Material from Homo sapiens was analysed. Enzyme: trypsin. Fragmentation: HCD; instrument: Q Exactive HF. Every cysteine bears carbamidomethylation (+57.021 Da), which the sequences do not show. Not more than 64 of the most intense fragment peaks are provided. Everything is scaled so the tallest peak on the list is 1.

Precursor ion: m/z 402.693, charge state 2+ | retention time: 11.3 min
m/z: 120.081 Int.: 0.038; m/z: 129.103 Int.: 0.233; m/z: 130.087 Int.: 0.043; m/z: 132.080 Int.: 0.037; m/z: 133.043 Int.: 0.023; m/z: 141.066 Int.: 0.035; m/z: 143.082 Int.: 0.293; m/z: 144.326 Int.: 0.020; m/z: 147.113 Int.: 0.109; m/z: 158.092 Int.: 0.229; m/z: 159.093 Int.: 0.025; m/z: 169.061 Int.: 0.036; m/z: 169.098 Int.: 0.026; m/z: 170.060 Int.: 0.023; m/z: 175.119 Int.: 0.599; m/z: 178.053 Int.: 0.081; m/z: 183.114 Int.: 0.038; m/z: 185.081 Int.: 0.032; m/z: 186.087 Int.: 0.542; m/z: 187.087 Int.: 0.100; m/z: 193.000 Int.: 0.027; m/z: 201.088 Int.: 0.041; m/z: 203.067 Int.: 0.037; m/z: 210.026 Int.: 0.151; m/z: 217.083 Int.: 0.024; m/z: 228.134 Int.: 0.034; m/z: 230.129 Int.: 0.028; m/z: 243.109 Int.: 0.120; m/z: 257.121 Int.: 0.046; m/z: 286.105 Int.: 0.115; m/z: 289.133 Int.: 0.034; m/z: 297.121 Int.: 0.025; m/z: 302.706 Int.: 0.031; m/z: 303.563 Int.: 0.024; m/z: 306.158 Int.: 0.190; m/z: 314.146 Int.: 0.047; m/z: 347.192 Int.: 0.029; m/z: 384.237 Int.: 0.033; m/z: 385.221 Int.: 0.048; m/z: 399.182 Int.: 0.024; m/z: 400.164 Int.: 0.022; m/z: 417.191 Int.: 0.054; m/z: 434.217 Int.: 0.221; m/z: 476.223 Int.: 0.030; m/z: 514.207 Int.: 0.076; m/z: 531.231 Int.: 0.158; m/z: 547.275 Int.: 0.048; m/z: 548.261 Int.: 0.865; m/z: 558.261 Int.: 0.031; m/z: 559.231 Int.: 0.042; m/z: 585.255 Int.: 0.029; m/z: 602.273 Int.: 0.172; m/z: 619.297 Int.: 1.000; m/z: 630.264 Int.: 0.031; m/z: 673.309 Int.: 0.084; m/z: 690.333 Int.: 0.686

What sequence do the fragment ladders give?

For precursor m/z 402.693 and charge 2+: neutral mass 803.371 Da.

Start at 19.018 (water plus a proton) and follow the y series from the C-terminus:
y1 175.119: +156.101 = R
y2 306.158: +131.039 = M
y3 434.217: +128.059 = Q
y4 548.261: +114.044 = N
y5 619.297: +71.036 = A
y6 690.333: +71.036 = A
What remains between the final y ion and the whole peptide (MH+)? 114.05 = tentatively N, or G + G

Take a proton (1.007) as the start and read the b series from the N-terminus:
b2 186.087: +185.080 = a gap consistent with A + N, or G + Q
b3 257.121: +71.034 = A
b(n) 630.264: +373.143 = an open gap
From the final b ion to the whole peptide (MH+ minus water): 156.10 = R

Together the steps give [114.05]AANQMR, with each open stretch written as its mass.

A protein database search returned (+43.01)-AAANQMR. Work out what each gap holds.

114.05: (+43.01)-A, 114.043 by calculation
Calculated mass 803.371 Da; observed 803.371 Da.

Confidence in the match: 90%
Marked peaks: 619.297 y5+; 548.261 y4+; 690.333 y6+; 175.119 y1+; 186.087 b2+; 143.082 internal-AA; 158.092 a2+; 434.217 y3+; 306.158 y2+; 602.273 y5-NH3+; 531.231 y4-NH3+; 243.109 internal-NQ; 673.309 y6-NH3+; 417.191 y3-NH3+; 314.146 internal-ANQ; 257.121 b3+; 289.133 y2-NH3+; 630.264 b6+